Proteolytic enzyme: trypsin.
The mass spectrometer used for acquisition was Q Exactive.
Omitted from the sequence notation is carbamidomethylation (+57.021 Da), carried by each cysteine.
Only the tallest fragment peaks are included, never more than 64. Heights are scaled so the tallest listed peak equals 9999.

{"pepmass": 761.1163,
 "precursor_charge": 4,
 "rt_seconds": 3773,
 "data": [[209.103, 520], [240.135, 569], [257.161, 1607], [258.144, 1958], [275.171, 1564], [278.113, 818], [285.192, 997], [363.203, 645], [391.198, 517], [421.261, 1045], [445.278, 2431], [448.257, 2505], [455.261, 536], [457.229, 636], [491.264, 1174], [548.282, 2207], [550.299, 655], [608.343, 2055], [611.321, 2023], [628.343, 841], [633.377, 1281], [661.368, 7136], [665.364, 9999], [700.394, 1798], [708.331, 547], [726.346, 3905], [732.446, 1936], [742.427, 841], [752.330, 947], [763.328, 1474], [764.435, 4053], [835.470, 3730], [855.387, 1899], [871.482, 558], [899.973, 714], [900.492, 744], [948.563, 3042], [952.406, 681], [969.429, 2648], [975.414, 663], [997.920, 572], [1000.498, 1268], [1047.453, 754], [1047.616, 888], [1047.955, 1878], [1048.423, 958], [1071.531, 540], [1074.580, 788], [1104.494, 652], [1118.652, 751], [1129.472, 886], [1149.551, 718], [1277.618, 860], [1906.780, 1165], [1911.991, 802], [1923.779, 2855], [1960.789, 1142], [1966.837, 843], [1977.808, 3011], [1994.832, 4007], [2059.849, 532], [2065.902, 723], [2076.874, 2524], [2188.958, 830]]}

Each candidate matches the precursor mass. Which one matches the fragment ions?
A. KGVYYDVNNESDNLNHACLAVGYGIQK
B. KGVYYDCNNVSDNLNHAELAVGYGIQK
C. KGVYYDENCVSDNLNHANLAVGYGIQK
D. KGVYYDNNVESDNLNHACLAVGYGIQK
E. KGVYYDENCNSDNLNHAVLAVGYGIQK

Candidate E. Matched ions (b and y): 12 for A, 12 for B, 15 for C, 12 for D and 21 for E.

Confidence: almost certain
Peak labels: {"209.103": "internal-HA", "257.161": "y2-H2O", "258.144": "y2-NH3", "275.171": "y2", "278.113": "internal-GYG", "285.192": "b3", "391.198": "internal-AVGY", "445.278": "y4", "448.257": "b4", "608.343": "y5", "611.321": "b5", "665.364": "y6", "708.331": "b6-H2O", "726.346": "b6", "764.435": "y7", "835.470": "y8", "855.387": "b7", "899.973": "y17²⁺", "948.563": "y9", "952.406": "b8-NH3", "969.429": "b8", "997.920": "b17²⁺", "1047.453": "b18²⁺", "1047.616": "y10", "1118.652": "y11", "1129.472": "b9", "1149.551": "y21-H2O²⁺", "1906.780": "b16-NH3", "1923.779": "b16", "1966.837": "a17", "1977.808": "b17-NH3", "1994.832": "b17", "2076.874": "b18-NH3", "2188.958": "b19-H2O"}